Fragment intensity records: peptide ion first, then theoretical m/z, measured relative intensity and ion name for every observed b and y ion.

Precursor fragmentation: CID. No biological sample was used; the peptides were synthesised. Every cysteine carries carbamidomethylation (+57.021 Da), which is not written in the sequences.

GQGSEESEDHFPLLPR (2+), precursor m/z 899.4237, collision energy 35
272.17 9 y2
385.26 7 y3
498.34 2 y4
588.23 2 b6
595.39 100 y5
605.81 1 y10^2+
670.34 3 y11^2+
734.86 5 y12^2+
742.46 33 y6
763.84 1 b14^2+
778.37 5 y13^2+
804.30 3 b8
806.88 27 y14^2+
870.91 10 y15^2+
879.52 28 y7
919.33 4 b9
994.55 16 y8
1056.39 23 b10
1123.59 7 y9
1203.45 74 b11
1210.62 23 y10
1300.51 1 b12
1339.66 8 y11
1413.59 9 b13
1468.71 2 y12
1526.68 28 b14
1612.76 3 y14
1623.73 1 b15

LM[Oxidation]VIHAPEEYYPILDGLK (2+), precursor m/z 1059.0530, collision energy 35
317.22 4 y3
360.20 6 b3
432.25 3 y4
473.28 3 b4
518.76 3 b9^2+
545.33 4 y5
610.34 10 b5
681.38 30 b6
754.39 2 y13^2+
755.47 19 y7
822.92 18 y14^2+
843.43 1 b14^2+
879.46 7 y15^2+
907.47 2 b8
918.53 7 y8
929.46 7 b16^2+
1036.51 4 b9
1081.59 6 y9
1199.58 4 b10
1210.64 5 y10
1339.68 2 y11
1362.64 12 b11
1436.73 100 y12
1507.77 32 y13
1572.78 3 b13
1644.83 17 y14
1685.86 2 b14
1757.91 1 y15
1800.89 7 b15

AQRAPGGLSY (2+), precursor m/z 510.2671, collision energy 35
182.08 11 y1
200.10 3 b2
269.11 41 y2
356.20 10 b3
376.21 12 b8^2+
382.20 2 y3
410.72 29 y8^2+
419.73 100 b9^2+
427.24 35 b4
474.75 2 y9^2+
496.24 2 y5
524.29 2 b5
581.32 4 b6
593.29 32 y6
638.34 7 b7
664.33 7 y7
751.42 66 b8
820.43 13 y8
838.45 14 b9